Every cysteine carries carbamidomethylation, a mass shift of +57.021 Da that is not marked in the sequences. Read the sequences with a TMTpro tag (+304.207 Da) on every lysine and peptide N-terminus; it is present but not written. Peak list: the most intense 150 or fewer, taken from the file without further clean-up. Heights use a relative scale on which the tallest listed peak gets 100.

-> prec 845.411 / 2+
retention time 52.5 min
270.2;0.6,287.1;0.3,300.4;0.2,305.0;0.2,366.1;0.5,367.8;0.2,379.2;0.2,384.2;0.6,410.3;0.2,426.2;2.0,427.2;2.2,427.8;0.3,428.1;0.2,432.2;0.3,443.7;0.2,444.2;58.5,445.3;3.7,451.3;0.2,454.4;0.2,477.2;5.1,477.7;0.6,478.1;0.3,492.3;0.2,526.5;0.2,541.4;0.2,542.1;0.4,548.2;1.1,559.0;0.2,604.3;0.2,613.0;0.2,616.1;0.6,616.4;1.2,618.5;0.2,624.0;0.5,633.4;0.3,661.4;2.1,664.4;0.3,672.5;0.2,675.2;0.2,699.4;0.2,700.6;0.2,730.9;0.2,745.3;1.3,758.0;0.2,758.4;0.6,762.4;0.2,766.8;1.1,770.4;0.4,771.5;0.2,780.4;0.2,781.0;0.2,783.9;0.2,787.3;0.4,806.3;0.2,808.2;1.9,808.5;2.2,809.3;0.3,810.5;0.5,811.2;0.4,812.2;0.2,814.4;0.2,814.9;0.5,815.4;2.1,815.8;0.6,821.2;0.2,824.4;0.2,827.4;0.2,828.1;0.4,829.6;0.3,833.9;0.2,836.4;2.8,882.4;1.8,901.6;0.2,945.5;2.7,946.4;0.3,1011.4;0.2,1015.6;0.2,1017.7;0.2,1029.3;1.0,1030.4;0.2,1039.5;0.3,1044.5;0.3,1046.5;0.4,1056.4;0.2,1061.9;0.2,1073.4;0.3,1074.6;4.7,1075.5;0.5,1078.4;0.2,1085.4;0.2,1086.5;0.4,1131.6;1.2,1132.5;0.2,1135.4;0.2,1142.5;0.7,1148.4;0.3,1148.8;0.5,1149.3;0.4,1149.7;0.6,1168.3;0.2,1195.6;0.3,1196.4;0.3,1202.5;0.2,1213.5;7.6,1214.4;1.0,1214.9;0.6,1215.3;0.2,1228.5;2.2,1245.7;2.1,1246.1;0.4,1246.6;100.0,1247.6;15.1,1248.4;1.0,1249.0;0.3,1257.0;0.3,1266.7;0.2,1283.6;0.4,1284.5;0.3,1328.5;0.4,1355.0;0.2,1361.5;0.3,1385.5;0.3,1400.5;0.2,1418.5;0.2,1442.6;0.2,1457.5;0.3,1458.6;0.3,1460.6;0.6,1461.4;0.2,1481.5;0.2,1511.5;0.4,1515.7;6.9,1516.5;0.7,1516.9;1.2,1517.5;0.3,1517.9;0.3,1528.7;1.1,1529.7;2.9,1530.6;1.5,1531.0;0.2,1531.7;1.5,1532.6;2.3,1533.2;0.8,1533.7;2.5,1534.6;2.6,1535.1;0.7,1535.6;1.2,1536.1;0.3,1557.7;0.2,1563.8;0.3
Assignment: GDALFHEGDPGDR (confidence 99%)
Mods: only the fixed ones
Formula: C66[13C]7H109N19[15N]2O25
Calculated monoisotopic mass: 1688.8079 Da
Matched intensity: 76%
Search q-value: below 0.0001
Order taken from the database: G1-D2, A3-L4, G8-D9, P10-D12
Peak assignments:
mz,ion
444.2,y4
1213.5,y11
477.2,b2
661.4,b4
808.5,b5
945.5,b6
1074.6,b7
1246.6,b9
1515.7,b12
427.2,y4-NH3
1228.5,b9-H2O
836.4,precursor-H2O^2
445.3,y4 iso1
809.3,b5 iso1
946.4,b6 iso1
1075.5,b7 iso1
1214.4,y11 iso1
1247.6,b9 iso1
1516.5,b12 iso1

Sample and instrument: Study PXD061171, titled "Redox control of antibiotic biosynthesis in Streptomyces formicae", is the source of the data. The sample was taken from Streptomyces formicae. The proteins underwent trypsin digestion. The mass spectrometer used was Orbitrap Eclipse, with CID as the fragmentation method. Fragments were measured at unit resolution, so match them within 0.5 m/z.